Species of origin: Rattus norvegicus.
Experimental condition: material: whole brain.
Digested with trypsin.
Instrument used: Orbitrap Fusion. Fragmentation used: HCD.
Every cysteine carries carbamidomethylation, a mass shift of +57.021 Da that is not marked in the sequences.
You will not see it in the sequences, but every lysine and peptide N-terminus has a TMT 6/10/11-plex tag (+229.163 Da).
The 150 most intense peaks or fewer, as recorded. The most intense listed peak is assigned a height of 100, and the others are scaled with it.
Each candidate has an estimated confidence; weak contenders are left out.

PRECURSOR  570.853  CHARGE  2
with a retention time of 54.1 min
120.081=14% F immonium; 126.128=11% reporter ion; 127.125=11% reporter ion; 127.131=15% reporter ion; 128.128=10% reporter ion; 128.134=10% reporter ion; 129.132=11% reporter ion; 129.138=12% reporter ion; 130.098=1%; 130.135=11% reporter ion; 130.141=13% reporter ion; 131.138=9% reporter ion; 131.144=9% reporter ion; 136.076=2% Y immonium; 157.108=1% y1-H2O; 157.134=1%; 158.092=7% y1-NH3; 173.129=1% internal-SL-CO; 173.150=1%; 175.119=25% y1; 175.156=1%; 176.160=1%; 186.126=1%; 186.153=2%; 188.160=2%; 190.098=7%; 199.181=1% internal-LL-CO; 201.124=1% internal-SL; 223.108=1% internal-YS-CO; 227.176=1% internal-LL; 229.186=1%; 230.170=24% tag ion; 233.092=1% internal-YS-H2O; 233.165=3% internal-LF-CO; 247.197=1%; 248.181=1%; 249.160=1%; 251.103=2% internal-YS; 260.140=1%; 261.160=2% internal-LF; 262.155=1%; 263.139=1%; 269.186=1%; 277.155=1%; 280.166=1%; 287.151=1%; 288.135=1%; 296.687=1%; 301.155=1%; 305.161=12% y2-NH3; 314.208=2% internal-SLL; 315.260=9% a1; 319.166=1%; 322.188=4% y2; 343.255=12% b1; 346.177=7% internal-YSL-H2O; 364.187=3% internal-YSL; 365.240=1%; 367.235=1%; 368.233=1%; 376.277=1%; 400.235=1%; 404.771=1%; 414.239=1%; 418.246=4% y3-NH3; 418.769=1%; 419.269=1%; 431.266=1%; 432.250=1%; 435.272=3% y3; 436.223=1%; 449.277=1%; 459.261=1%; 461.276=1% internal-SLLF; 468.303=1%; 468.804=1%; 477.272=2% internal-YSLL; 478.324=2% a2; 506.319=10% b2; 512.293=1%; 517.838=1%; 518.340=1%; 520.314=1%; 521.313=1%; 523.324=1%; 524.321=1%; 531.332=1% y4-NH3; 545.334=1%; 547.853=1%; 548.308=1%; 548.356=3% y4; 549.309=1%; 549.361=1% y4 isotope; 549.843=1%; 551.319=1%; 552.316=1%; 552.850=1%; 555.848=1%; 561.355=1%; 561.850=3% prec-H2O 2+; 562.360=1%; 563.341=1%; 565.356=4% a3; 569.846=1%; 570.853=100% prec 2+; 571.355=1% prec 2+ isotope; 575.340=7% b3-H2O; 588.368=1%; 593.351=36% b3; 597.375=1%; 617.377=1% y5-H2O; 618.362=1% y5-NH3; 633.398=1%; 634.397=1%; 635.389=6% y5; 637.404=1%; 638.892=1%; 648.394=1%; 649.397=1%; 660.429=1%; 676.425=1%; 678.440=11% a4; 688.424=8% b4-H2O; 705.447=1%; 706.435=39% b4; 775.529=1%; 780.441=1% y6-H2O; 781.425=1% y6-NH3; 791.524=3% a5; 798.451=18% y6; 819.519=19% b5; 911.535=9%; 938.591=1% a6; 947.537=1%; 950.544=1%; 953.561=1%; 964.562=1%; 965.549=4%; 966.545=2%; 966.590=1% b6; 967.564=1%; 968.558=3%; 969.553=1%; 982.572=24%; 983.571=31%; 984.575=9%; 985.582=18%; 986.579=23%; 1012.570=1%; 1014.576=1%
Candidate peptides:
1. LYSLLFR (confidence 99%)
Theoretical neutral mass: 1139.6906 Da
Neutral mass: 1139.691 Da
Residues whose order the peaks leave open: none